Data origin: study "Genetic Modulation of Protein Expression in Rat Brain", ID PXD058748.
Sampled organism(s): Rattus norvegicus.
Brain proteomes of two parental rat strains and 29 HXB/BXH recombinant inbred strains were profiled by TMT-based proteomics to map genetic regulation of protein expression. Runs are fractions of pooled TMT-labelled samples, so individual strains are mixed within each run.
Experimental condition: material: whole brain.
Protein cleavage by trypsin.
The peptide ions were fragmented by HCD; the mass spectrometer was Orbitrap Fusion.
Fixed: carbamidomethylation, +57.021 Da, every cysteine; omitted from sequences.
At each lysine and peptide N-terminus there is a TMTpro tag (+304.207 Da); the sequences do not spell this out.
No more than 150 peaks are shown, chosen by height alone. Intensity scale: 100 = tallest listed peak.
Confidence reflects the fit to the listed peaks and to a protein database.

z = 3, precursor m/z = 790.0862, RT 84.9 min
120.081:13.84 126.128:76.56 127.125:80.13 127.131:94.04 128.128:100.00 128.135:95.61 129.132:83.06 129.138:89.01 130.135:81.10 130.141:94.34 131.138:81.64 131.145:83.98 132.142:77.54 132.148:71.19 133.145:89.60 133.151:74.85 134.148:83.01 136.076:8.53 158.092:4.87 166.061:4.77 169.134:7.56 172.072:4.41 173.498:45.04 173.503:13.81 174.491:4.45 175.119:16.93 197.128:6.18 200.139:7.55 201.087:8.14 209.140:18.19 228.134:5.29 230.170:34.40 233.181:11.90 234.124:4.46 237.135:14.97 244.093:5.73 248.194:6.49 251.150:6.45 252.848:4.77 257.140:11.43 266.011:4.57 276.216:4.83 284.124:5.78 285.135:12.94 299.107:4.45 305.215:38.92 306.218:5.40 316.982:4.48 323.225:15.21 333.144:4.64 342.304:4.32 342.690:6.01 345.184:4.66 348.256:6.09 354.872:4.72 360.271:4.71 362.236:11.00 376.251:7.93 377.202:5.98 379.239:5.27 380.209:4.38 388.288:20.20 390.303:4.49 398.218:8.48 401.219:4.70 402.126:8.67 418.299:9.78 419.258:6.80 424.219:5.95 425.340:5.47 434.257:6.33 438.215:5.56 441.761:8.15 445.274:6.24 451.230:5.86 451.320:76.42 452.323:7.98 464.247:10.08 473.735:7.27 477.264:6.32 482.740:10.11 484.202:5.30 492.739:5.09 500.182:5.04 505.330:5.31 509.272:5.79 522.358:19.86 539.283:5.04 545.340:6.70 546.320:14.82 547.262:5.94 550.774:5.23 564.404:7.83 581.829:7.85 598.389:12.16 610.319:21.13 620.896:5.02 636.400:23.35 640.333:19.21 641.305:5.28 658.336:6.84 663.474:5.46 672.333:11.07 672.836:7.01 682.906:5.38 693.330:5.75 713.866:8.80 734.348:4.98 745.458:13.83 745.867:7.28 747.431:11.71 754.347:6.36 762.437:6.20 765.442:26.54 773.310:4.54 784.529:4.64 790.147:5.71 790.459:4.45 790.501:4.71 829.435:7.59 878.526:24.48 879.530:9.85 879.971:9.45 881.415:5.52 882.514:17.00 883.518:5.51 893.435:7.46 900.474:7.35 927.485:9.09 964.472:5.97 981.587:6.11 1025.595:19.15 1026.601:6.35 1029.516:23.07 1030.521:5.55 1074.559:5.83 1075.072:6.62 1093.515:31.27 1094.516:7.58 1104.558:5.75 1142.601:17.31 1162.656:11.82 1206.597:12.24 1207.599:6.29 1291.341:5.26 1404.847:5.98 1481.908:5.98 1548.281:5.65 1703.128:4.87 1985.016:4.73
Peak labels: 120.081 -> imm F; 126.128 -> reporter; 127.125 -> reporter; 127.131 -> reporter; 128.128 -> reporter; 128.135 -> reporter; 129.132 -> reporter; 129.138 -> reporter; 130.135 -> reporter; 130.141 -> reporter; 131.138 -> reporter; 131.145 -> reporter; 132.142 -> reporter; 132.148 -> reporter; 133.145 -> reporter; 133.151 -> reporter; 134.148 -> reporter; 284.124 -> PGE internal; 305.215 -> intact tag; 306.218 -> intact tag 13C; 362.236 -> b1; 398.218 -> IHF internal; 445.274 -> b2-CH4SO; 451.230 -> AEIH internal; 451.320 -> y1; 452.323 -> y1 13C; 484.202 -> PGEAE internal; 505.330 -> y2-NH3; 509.272 -> b2; 522.358 -> y2; 546.320 -> b3-CH4SO; 581.829 -> y7²⁺; 610.319 -> b3; 636.400 -> y3; 672.333 -> b10²⁺; 672.836 -> b10²⁺ 13C; 745.867 -> b11²⁺; 747.431 -> y4-H2O; 765.442 -> y4; 829.435 -> b6-CH4SO; 878.526 -> y5; 879.530 -> y5 13C; 879.971 -> y13²⁺; 893.435 -> b6; 900.474 -> b7-CH4SO; 964.472 -> b7; 1025.595 -> y6; 1026.601 -> y6 13C; 1029.516 -> b8-CH4SO; 1030.521 -> b8-CH4SO 13C; 1093.515 -> b8; 1094.516 -> b8 13C; 1142.601 -> b9-CH4SO; 1162.656 -> y7; 1206.597 -> b9; 1207.599 -> b9 13C
First choice: GM[Oxidation]TPGEAEIHFLENAK
Estimated confidence: near certain
Error: -0.9 ppm | Bonds covered: 13 of 15 | Organism: Rattus norvegicus | Precursor neutral mass: 2367.237 Da | Order not shown by the fragments: P4-E6